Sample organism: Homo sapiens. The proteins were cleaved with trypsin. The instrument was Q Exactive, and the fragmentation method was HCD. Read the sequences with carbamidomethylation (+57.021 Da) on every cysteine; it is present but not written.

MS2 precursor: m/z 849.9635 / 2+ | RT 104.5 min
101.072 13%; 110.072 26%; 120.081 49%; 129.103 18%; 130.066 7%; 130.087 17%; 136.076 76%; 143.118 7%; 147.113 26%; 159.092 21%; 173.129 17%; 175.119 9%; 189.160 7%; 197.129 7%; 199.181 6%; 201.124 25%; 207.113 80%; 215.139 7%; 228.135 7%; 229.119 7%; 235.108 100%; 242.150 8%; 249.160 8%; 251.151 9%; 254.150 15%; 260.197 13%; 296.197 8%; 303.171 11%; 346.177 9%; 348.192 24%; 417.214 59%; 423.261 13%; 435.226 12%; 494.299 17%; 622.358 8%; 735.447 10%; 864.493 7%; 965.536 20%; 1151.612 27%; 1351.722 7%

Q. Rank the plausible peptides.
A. AYLSIWTELQAYIK
Estimated confidence: confident
Other possibilities: n/a

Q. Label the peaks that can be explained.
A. immonium Q at 101.07; y1-H2O at 129.10; y1-NH3 at 130.09; immonium Y at 136.08; y1 at 147.11; immonium W at 159.09; int LS-CO at 173.13; int LS at 201.12; a2 at 207.11; b2 at 235.11; int LQ at 242.15; y2 at 260.20; b3 at 348.19; b4-H2O at 417.21; y3 at 423.26; b4 at 435.23; y4 at 494.30; y5 at 622.36; y6 at 735.45; y7 at 864.49; y8 at 965.54; y9 at 1151.61; y11 at 1351.72